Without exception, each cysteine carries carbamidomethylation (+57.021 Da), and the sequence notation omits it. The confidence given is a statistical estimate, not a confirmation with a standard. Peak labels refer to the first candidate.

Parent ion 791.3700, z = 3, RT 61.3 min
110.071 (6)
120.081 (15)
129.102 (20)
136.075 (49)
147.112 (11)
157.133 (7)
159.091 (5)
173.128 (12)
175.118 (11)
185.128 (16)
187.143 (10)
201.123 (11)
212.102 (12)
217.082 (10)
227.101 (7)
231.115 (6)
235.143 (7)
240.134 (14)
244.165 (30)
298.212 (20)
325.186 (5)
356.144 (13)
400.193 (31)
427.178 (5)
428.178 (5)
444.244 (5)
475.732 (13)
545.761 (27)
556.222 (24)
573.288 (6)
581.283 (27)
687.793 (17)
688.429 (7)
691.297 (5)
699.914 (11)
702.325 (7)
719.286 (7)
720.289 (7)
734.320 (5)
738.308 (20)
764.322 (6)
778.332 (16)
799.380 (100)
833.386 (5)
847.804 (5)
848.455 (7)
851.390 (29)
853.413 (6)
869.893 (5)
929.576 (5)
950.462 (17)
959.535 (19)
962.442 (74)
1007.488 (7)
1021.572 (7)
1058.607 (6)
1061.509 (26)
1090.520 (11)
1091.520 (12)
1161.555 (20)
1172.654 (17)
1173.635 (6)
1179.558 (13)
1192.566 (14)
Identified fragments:
147.112: y1
244.165: y2
444.244: y4
573.288: y5
702.325: y6
799.380: y7
400.193: y7++
962.442: y8
1061.509: y9
1192.566: y10
428.178: b4
738.308: b6
851.390: b7
950.462: b8
1007.488: b9
1179.558: b11
129.102: y1-H2O
720.289: b6-H2O
833.386: b7-H2O
1090.520: b10-H2O
1161.555: b11-H2O
212.102: internal PN
227.101: internal PE
231.115: internal MV
356.144: internal PEE
427.178: internal PEEA
556.222: internal PEEAE
120.081: Imm-F
136.075: Imm-Y
1091.520: b10-H2O isotope
Matches:
- DPNTYFIVGTAMVYPEEAEPK isolated at M+1 (high)
Modifications: none
Molecular formula: C108H159N23O35S
Backbone bonds with an ion: 14 of 20
Source protein: DNA damage-binding protein 1 (DDB1, Q16531)
Position in protein: 824-844
Species: Homo sapiens
Residues the ladder does not order: D1-T4, Y5-F6, T10-A11, A18-E19

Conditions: The sample was taken from Homo sapiens. Proteolysis: trypsin. The peptide ions were fragmented by HCD.